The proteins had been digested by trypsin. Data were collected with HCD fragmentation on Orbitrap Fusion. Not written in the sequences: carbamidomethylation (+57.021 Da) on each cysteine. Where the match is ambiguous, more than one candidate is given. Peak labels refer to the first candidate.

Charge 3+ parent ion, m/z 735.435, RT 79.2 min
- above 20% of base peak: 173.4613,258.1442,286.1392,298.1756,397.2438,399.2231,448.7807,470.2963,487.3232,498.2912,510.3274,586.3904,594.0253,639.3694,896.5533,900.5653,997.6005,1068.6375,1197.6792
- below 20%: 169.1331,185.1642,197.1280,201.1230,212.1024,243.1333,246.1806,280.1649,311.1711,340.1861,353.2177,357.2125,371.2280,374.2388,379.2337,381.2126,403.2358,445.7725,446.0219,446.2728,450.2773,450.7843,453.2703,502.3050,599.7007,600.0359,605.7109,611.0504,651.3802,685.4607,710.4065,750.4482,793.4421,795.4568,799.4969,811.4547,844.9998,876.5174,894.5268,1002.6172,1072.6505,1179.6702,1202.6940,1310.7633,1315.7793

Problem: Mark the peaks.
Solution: 169.13 int(VP-CO); 197.13 int(VP); 201.12 int(VT); 212.10 int(PN); 243.13 int(IE); 246.18 y2; 258.14 a3; 280.16 int(PVT-H2O); 286.14 b3; 298.18 int(PVT); 311.17 int(PNV); 357.21 y3-NH3; 371.23 a4; 374.24 y3; 381.21 b4-H2O; 397.24 int(VPVT); 399.22 b4; 448.78 y8 2+; 470.30 y4-NH3; 487.32 y4; 498.29 b5; 510.33 int(PVTVI); 586.39 y5; 639.37 int(PVTVIE); 651.38 int(PNVVLQ); 685.46 y6; 795.46 b8; 799.50 y7; 845.00 y16-H2O 2+; 876.52 b9-H2O; 894.53 b9; 896.55 y8; 997.60 y9; 1068.64 y10; 1179.67 y11-H2O; 1197.68 y11; 1310.76 y12

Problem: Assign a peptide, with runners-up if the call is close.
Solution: N(deam)GILVPVTVIEATPNVVLQVK
Confidence in the match: high

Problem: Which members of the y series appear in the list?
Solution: y2, y3, y4, y5, y6, y7, y8, y9, y10, y11 and y12.

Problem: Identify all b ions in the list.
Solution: b3, b4, b5, b8 and b9.

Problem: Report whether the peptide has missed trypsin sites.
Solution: No site was missed.